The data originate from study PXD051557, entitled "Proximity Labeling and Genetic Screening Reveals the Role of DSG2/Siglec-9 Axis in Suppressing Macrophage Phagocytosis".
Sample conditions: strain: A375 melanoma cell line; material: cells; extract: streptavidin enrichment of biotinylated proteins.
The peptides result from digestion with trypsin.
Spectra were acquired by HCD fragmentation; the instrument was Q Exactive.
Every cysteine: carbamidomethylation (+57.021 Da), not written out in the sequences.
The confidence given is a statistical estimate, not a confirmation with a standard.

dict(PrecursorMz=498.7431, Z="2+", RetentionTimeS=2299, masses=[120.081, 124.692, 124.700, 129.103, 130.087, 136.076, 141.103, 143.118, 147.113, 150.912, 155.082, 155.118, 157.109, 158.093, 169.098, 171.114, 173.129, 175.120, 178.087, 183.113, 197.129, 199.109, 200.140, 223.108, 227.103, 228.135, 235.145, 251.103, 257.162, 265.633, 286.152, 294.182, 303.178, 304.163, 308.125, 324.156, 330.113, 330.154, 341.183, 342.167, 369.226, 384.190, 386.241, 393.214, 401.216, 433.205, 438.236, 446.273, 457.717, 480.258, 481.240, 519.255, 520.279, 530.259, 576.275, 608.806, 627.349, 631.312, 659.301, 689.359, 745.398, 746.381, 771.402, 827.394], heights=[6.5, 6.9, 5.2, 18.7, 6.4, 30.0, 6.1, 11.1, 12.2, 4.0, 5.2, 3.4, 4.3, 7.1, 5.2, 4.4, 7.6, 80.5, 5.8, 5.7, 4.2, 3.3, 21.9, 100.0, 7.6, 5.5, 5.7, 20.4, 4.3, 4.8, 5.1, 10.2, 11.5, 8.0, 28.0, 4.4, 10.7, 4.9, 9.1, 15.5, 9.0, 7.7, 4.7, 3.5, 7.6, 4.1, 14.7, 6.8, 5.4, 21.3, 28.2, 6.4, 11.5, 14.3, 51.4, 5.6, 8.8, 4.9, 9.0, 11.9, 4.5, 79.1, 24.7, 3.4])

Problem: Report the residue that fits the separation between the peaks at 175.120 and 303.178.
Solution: The observed gap, 128.058, agrees with the residue mass of glutamine (Q), 128.059.

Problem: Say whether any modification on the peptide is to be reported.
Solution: No modifications to list.

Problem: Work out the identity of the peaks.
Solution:
175.120 → y1
303.178 → y2
519.255 → y4
576.275 → y5
689.359 → y6
746.381 → y7
251.103 → b2
308.125 → b3
157.109 → y1-H2O
158.093 → y1-NH3
286.152 → y2-NH3
223.108 → a2
143.118 → internal-GL-CO
171.114 → internal-GL
228.135 → internal-GLG
136.076 → Imm-Y

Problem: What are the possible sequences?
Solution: SYGLGSEQR [secure, 99%]

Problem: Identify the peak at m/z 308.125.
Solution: That peak, m/z 308.125, is b3: the first 3 residues (SYG), charge 1+.